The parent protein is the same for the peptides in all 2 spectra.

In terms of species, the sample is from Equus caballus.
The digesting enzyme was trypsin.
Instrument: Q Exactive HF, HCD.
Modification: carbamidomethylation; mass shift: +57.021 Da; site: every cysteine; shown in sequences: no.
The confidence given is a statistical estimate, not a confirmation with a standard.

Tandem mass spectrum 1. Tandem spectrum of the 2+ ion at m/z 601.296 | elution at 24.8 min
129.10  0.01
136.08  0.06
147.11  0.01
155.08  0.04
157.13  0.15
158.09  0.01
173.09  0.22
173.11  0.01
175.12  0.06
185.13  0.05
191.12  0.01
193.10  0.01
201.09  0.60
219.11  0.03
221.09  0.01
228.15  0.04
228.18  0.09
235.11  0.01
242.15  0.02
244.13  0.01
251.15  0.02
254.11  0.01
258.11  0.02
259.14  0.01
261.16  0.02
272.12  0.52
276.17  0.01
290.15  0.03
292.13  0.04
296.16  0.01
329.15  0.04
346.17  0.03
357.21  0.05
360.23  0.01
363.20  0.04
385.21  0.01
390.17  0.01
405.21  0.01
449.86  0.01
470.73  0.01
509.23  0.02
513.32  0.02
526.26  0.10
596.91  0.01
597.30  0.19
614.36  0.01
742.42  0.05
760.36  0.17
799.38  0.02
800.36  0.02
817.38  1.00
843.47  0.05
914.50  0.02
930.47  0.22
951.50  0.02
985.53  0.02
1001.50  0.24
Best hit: AEAIGYAYSTR [0.99]
Peak assignments: 817.38 y7, 201.09 b2, 272.12 b3, 1001.50 y9, 173.09 a2, 930.47 y8, 597.30 y5, 760.36 y6, 157.13 int. AI-CO, 526.26 y4, 175.12 y1, 136.08 imm. Y, 357.21 a4, 185.13 int. AI, 292.13 int. GYA, 346.17 y3-NH3, 290.15 y5-H2O^2+, 800.36 y7-NH3, 242.15 int. AIG, 799.38 y7-H2O, 235.11 int. YA, 254.11 b3-H2O, 193.10 int. GY-CO, 259.14 y2-NH3, 221.09 int. GY, 276.17 y2, 385.21 b4, 158.09 y1-NH3, 244.13 a3, 405.21 int. AIGY

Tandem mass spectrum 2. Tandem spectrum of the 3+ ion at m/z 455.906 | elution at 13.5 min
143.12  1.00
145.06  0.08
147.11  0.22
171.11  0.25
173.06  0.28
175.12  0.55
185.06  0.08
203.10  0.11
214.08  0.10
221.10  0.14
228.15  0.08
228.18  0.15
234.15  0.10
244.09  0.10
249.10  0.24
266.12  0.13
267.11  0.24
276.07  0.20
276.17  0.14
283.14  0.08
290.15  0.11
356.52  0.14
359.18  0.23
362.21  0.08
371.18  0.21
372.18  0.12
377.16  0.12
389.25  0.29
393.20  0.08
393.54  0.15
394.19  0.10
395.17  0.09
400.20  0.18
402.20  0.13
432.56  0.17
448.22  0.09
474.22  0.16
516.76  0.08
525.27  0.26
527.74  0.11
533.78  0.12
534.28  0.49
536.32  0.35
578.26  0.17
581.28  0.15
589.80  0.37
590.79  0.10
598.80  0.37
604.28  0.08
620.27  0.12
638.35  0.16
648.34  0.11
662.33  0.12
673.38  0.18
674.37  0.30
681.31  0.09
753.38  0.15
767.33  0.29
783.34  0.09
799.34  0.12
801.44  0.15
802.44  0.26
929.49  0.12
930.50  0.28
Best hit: AVEHQQHFLTR [0.99]
Peak assignments: 143.12 a2, 175.12 y1, 536.32 y4, 389.25 y3, 525.27 y8-NH3^2+, 171.11 b2, 673.38 y5, 801.44 y6, 276.17 y2, 533.78 y8^2+, 929.49 y7, 362.21 int. FLT

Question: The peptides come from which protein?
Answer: Chromosome 13 C16orf89 homolog (C13H16orf89, F6XS73).

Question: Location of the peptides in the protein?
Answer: AEAIGYAYSTR (284-294), AVEHQQHFLTR (345-355).

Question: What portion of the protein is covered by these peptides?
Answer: Covered residues: 22/407 (5%).